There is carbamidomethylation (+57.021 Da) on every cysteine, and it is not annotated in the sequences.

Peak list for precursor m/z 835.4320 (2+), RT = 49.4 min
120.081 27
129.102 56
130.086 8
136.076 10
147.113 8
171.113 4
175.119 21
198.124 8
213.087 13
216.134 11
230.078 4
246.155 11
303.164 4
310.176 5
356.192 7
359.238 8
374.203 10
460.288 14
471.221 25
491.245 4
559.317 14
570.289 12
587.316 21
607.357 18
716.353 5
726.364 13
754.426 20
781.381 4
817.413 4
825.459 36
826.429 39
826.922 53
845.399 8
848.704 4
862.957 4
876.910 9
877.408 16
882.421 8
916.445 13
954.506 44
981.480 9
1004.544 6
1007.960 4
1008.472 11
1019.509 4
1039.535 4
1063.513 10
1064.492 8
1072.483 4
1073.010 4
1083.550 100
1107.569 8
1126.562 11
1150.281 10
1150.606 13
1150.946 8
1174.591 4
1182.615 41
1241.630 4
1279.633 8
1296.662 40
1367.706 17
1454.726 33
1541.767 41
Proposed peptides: {"KSSANVEEAFFTLAR": "confident"}
PTMs: none | Elemental formula: C74H116N20O24 | Error: +1.4 ppm | Matched intensity: 71%
What each peak is:
120.081 27 imm F
129.102 56 none
130.086 8 none
136.076 10 none
147.113 8 none
171.113 4 none
175.119 21 y1
198.124 8 b2-H2O
213.087 13 none
216.134 11 b2
230.078 4 none
246.155 11 y2
303.164 4 b3
310.176 5 none
356.192 7 b4-H2O
359.238 8 y3
374.203 10 b4
460.288 14 y4
471.221 25 b5-NH3
491.245 4 none
559.317 14 a6
570.289 12 b6-NH3
587.316 21 b6
607.357 18 y5
716.353 5 b7
726.364 13 none
754.426 20 y6
781.381 4 none
817.413 4 none
825.459 36 y7
826.429 39 prec-H2O^2
826.922 53 prec-NH3^2
845.399 8 b8
848.704 4 none
862.957 4 none
876.910 9 none
877.408 16 none
882.421 8 none
916.445 13 b9
954.506 44 y8
981.480 9 none
1004.544 6 none
1007.960 4 none
1008.472 11 none
1019.509 4 none
1039.535 4 none
1063.513 10 b10
1064.492 8 none
1072.483 4 none
1073.010 4 none
1083.550 100 y9
1107.569 8 none
1126.562 11 none
1150.281 10 none
1150.606 13 none
1150.946 8 none
1174.591 4 none
1182.615 41 y10
1241.630 4 none
1279.633 8 y11-NH3
1296.662 40 y11
1367.706 17 y12
1454.726 33 y13
1541.767 41 y14

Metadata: Origin (species): Homo sapiens. The experiment used HCD for fragmentation.